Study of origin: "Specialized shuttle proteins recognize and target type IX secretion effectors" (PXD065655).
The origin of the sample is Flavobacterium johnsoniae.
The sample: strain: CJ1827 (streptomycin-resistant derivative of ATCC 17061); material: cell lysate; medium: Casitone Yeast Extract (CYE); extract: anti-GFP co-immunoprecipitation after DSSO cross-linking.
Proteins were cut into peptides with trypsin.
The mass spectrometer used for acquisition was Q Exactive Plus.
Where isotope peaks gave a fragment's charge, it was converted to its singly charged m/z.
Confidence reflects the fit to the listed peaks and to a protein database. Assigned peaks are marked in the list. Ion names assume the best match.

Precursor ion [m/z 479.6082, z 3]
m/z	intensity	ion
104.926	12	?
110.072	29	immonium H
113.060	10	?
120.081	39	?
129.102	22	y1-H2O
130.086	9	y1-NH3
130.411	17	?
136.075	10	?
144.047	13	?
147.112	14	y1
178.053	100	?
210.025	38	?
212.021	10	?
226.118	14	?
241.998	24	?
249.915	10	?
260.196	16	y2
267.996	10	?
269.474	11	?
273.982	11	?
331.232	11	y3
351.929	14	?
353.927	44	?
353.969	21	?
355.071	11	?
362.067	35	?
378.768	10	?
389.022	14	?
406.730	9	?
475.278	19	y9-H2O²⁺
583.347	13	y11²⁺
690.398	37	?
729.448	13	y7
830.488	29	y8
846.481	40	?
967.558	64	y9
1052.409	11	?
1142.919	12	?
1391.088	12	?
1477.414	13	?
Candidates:
1. DGVVVHTGELVALK (prob. 99%)
Mods: none | Formula: C64H109N17O20 | Monoisotopic mass: 1435.8035 Da | Precursor mass error: -0.5 ppm | Share of listed intensity explained: 28% | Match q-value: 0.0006 | Source protein: Translation initiation factor IF-2 (infB, A5FJF9) | Organism: Flavobacterium johnsoniae | Measured neutral mass: 1435.803 Da | Order taken from the database: D1-V3, G8-V11